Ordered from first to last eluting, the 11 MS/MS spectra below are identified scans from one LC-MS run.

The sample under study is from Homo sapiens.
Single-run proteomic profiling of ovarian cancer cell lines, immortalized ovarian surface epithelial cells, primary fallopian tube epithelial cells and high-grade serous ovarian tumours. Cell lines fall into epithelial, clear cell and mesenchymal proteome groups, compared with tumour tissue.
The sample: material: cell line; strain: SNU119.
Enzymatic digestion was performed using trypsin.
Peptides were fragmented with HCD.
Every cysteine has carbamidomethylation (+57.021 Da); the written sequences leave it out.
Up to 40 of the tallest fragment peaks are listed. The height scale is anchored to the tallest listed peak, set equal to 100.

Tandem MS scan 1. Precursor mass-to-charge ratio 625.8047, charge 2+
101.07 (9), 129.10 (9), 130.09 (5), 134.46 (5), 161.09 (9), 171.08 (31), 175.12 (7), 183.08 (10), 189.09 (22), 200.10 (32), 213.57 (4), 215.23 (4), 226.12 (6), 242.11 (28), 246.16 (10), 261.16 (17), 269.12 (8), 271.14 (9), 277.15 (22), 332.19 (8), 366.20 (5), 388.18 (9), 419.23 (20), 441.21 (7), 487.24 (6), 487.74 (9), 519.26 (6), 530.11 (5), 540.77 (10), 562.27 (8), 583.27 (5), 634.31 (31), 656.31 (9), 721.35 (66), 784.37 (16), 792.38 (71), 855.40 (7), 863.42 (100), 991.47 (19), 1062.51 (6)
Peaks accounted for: 863.42 [y9], 792.38 [y8], 721.35 [y7], 200.10 [int. AQ], 634.31 [y6], 171.08 [b2-H2O], 242.11 [b3-H2O], 189.09 [b2], 419.23 [y4], 991.47 [y10], 261.16 [y2], 101.07 [Imm-Q], 271.14 [int. AQA], 487.74 [y10-NH3^2], 388.18 [b4], 129.10 [y1-H2O], 161.09 [a2], 332.19 [y3], 441.21 [b5-H2O], 1062.51 [y11], 487.24 [y10-H2O^2], 130.09 [y1-NH3]
Sequences that fit:
- TSAQAASSQSANK	99%
Precursor mass error: +4.0 ppm | Intensity explained: 78% | Backbone bonds with an ion: 9 of 12

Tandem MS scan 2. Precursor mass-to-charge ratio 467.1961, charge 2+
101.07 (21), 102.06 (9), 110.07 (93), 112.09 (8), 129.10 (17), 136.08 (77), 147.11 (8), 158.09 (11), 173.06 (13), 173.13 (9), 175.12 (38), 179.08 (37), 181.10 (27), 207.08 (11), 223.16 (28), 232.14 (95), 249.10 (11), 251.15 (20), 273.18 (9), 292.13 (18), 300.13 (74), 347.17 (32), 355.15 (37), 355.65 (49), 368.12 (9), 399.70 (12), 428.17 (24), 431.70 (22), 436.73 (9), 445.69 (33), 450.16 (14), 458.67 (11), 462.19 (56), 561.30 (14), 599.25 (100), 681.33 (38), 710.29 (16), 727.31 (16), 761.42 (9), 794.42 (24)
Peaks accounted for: 599.25 [y5], 232.14 [y2], 110.07 [Imm-H], 136.08 [Imm-Y], 300.13 [y5^2], 462.19 [y4], 355.65 [y6-NH3^2], 175.12 [y1], 179.08 [a1], 355.15 [y6-H2O^2], 347.17 [y3], 101.07 [Imm-Q], 710.29 [y6-NH3], 727.31 [y6], 173.06 [int. DG], 158.09 [y1-NH3], 207.08 [b1], 368.12 [int. HDD], 112.09 [Imm-R-NH3]
Sequences that fit:
- [Carbamyl]-YQHDDGR	99%
Precursor mass error: +4.3 ppm | Intensity explained: 69% | Backbone bonds with an ion: 6 of 6

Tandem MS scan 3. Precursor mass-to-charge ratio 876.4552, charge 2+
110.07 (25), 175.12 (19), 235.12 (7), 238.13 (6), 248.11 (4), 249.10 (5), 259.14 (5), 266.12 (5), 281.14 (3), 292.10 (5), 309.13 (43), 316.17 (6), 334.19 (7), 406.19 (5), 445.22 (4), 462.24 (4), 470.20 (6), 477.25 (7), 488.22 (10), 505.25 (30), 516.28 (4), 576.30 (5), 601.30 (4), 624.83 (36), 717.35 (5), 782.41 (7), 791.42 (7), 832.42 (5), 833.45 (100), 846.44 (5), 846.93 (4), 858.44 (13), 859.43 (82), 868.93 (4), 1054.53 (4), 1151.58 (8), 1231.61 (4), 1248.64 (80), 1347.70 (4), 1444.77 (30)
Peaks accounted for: 1248.64 [y11], 624.83 [y11^2], 1444.77 [y13], 110.07 [Imm-H], 175.12 [y1], 1151.58 [y10], 334.19 [int. HPV], 791.42 [y14^2], 576.30 [y10^2], 1054.53 [y9], 1347.70 [y12], 1231.61 [y11-NH3], 516.28 [y4], 601.30 [b5]
Sequences that fit:
- [Acetyl]-QHPVPPPAQNQNQVR	99%
Precursor mass error: +5.4 ppm | Intensity explained: 38% | Backbone bonds with an ion: 8 of 14

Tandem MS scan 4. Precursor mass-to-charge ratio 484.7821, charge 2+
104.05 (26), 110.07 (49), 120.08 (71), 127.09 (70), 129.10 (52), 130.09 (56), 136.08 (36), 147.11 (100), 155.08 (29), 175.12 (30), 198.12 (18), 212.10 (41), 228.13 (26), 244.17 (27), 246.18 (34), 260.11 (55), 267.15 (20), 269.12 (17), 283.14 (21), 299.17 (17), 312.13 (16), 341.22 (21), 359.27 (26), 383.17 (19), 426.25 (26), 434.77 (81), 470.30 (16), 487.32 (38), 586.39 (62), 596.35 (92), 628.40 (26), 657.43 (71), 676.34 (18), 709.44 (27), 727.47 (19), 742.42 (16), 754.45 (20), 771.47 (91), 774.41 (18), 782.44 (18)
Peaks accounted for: 147.11 [y1], 771.47 [y7], 434.77 [y8^2], 657.43 [y6], 586.39 [y5], 130.09 [y1-NH3], 129.10 [y1-H2O], 212.10 [int. PN], 487.32 [y4], 246.18 [y2], 244.17 [y4^2], 359.27 [y3], 228.13 [int. VQ], 426.25 [y8-NH3^2], 341.22 [int. VQL], 283.14 [int. PNA], 754.45 [y7-NH3], 383.17 [b4], 299.17 [int. AVQ], 312.13 [b3], 470.30 [y4-NH3]
Sequences that fit:
- [Carbamyl]-GPNAVQLVK	99%
Precursor mass error: +4.7 ppm | Intensity explained: 57% | Backbone bonds with an ion: 8 of 8

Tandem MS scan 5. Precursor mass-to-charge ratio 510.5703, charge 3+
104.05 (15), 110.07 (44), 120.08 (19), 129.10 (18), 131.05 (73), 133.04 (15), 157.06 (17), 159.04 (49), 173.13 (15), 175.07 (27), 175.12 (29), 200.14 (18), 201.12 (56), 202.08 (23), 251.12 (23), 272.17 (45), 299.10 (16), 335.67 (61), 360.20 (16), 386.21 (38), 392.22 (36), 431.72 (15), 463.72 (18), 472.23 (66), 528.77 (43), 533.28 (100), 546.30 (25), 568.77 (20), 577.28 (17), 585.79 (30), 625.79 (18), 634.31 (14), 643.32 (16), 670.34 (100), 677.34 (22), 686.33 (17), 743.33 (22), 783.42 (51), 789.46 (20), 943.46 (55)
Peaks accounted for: 670.34 [y5], 533.28 [y4], 131.05 [a1], 472.23 [y7^2], 335.67 [y5^2], 943.46 [y7], 783.42 [y6], 159.04 [b1], 272.17 [y2], 110.07 [Imm-H], 528.77 [y8^2], 386.21 [y3], 392.22 [y6^2], 585.79 [y9^2], 175.12 [y1], 202.08 [int. SN], 120.08 [Imm-F], 463.72 [y7-NH3^2], 577.28 [y9-NH3^2], 686.33 [y11^2], 133.04 [Imm-C(cam)], 634.31 [y10-NH3^2]
Sequences that fit:
- [Carbamyl]-DSNNLCLHFNPR	99%
Precursor mass error: +3.2 ppm | Intensity explained: 71% | Backbone bonds with an ion: 10 of 11

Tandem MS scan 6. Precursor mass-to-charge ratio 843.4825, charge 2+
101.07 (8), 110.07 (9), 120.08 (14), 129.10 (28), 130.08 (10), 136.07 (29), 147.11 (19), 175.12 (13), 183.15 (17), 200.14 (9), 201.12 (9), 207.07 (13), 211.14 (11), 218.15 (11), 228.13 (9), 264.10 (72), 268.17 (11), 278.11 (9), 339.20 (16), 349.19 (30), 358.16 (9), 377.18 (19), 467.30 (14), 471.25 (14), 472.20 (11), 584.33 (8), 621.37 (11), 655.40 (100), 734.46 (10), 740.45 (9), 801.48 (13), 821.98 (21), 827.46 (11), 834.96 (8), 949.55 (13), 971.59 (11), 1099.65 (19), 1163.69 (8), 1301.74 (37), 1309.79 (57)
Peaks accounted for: 655.40 [y13^2], 264.10 [b2], 1309.79 [y13], 349.19 [a3], 377.18 [b3], 1099.65 [y11], 339.20 [int. PIGA], 467.30 [int. PIGAK], 971.59 [y9], 211.14 [int. IP], 268.17 [int. GIP], 740.45 [y15^2], 228.13 [int. VQ]
Sequences that fit:
- [Carbamyl]-YGIPIGAKPTSVQLAK	90%
Precursor mass error: -0.4 ppm | Intensity explained: 50% | Backbone bonds with an ion: 5 of 15

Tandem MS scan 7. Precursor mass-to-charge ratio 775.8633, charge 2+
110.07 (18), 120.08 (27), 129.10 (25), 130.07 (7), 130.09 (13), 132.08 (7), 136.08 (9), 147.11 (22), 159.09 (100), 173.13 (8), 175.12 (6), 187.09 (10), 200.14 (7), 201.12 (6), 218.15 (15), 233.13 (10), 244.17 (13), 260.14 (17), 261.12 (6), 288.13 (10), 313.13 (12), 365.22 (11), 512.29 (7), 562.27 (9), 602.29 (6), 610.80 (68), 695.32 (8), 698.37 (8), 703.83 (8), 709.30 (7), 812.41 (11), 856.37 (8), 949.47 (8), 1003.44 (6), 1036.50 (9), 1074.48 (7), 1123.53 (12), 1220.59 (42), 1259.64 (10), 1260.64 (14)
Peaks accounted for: 159.09 [Imm-W], 610.80 [y10^2], 1220.59 [y10], 120.08 [Imm-F], 129.10 [y1-H2O], 147.11 [y1], 110.07 [Imm-H], 218.15 [y2], 130.09 [y1-NH3], 1123.53 [y9], 313.13 [b2-H2O], 812.41 [y6], 365.22 [y3], 1036.50 [y8], 562.27 [y9^2], 703.83 [y11^2], 695.32 [y11-NH3^2], 698.37 [y5], 949.47 [y7], 512.29 [y4], 709.30 [int. PSSHNW], 200.14 [y2-H2O], 201.12 [y2-NH3]
Sequences that fit:
- [Carbamyl]-TWPSSHNWFFAK	99%
Precursor mass error: +1.2 ppm | Intensity explained: 74% | Backbone bonds with an ion: 11 of 11

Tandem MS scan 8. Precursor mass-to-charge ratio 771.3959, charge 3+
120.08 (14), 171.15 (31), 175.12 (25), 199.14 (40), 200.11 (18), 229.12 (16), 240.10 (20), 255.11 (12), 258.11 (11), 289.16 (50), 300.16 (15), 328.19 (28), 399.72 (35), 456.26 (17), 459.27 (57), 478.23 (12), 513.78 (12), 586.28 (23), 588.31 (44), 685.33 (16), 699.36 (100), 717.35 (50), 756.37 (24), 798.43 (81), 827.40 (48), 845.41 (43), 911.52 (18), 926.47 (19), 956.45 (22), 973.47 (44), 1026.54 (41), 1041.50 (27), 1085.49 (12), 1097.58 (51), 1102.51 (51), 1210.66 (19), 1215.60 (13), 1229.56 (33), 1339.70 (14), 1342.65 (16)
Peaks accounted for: 699.36 [b6], 798.43 [b7], 459.27 [y4], 1097.58 [b10], 1102.51 [y9], 289.16 [y2], 717.35 [y6], 827.40 [y7-H2O], 588.31 [y5], 973.47 [y8], 845.41 [y7], 1026.54 [b9], 399.72 [b7^2], 328.19 [int. VLD], 175.12 [y1], 586.28 [b5], 956.45 [y8-NH3], 240.10 [int. EQ-H2O], 1210.66 [b11], 911.52 [b8], 200.11 [b1], 456.26 [b8^2], 229.12 [int. LD], 300.16 [int. LDA], 1339.70 [b12], 1215.60 [y10], 478.23 [y8-H2O^2], 513.78 [b9^2], 1085.49 [y9-NH3], 258.11 [int. EQ]
Sequences that fit:
- [Carbamyl]-RTPMGIVLDALEQQEEGINR	99%
Precursor mass error: +2.9 ppm | Intensity explained: 81% | Backbone bonds with an ion: 15 of 19

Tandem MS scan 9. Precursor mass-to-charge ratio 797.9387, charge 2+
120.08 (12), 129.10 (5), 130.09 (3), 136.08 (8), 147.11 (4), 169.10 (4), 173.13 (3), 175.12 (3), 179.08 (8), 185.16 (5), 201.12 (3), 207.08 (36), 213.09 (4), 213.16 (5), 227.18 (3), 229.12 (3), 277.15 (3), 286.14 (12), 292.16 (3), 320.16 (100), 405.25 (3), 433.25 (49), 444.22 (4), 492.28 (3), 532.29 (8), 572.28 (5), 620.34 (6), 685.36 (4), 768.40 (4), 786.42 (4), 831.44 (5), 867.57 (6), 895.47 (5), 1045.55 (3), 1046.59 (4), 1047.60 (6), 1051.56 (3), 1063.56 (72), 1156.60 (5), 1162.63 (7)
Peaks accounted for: 320.16 [b2], 1063.56 [y10], 433.25 [b3], 207.08 [b1], 120.08 [Imm-F], 179.08 [a1], 136.08 [Imm-Y], 532.29 [y10^2], 1162.63 [y11], 620.34 [y6], 185.16 [int. LV-CO], 213.16 [int. LV], 895.47 [y8], 129.10 [y1-H2O], 147.11 [y1], 444.22 [int. PAFQ], 169.10 [int. PA], 227.18 [int. LL], 405.25 [a3], 1045.55 [y10-H2O], 492.28 [y4], 292.16 [a2], 130.09 [y1-NH3]
Sequences that fit:
- [Carbamyl]-YLLVPAFQGALTMK	99%
Precursor mass error: +2.5 ppm | Intensity explained: 82% | Backbone bonds with an ion: 8 of 13

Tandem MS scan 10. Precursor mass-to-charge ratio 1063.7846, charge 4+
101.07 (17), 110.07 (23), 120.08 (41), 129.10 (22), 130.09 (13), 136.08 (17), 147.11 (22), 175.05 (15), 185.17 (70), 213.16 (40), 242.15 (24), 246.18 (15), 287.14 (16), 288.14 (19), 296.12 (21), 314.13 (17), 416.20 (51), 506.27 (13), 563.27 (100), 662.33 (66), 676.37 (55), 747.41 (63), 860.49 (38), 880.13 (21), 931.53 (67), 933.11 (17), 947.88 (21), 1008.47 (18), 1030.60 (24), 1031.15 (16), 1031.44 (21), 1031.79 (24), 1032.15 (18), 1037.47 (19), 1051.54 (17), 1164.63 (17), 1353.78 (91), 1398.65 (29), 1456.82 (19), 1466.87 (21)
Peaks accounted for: 185.17 [a2], 931.53 [y9], 747.41 [y7], 676.37 [y6], 120.08 [Imm-F], 213.16 [b2], 860.49 [y8], 1398.65 [b24^2], 1030.60 [y10], 242.15 [int. IAG], 110.07 [Imm-H], 147.11 [y1], 129.10 [y1-H2O], 296.12 [int. PES-H2O], 1456.82 [y14], 101.07 [Imm-Q], 314.13 [int. PES], 287.14 [int. SAQ], 246.18 [y2], 506.27 [y4], 130.09 [y1-NH3]
Sequences that fit:
- LVSAQFPIDHFTHIFIDEAGHCMEPESLVAIAGLMEVK	90%
Precursor mass error: +5.9 ppm | Intensity explained: 52% | Backbone bonds with an ion: 10 of 37

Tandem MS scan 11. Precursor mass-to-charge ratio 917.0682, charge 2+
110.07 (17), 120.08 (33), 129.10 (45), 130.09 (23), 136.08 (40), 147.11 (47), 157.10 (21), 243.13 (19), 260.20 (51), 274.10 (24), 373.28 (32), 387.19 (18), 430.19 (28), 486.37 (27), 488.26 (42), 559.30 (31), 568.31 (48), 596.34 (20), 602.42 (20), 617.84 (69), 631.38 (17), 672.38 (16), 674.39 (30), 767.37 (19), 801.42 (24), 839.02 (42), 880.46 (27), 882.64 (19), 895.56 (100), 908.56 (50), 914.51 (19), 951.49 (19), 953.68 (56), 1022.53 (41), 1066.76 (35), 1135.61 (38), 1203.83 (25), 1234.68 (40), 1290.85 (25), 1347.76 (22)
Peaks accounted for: 617.84 [b12^2], 953.68 [y9], 260.20 [y2], 908.56 [precursor-NH3^2], 568.31 [b11^2], 147.11 [y1], 129.10 [a1], 839.02 [y16^2], 1022.53 [b10], 1234.68 [b12], 1135.61 [b11], 1066.76 [y10], 373.28 [y3], 674.39 [b13^2], 430.19 [b4], 880.46 [b8], 486.37 [y4], 1290.85 [y12], 1203.83 [y11], 274.10 [int. TGD], 130.09 [y1-NH3], 1347.76 [b13], 157.10 [b1], 602.42 [y11^2], 882.64 [y8], 951.49 [b9], 767.37 [b7], 387.19 [int. TGDL], 110.07 [Imm-H]
Sequences that fit:
- [Carbamyl]-LTGDLSHLAAIVILLLK	99%
Precursor mass error: +4.5 ppm | Intensity explained: 73% | Backbone bonds with an ion: 14 of 16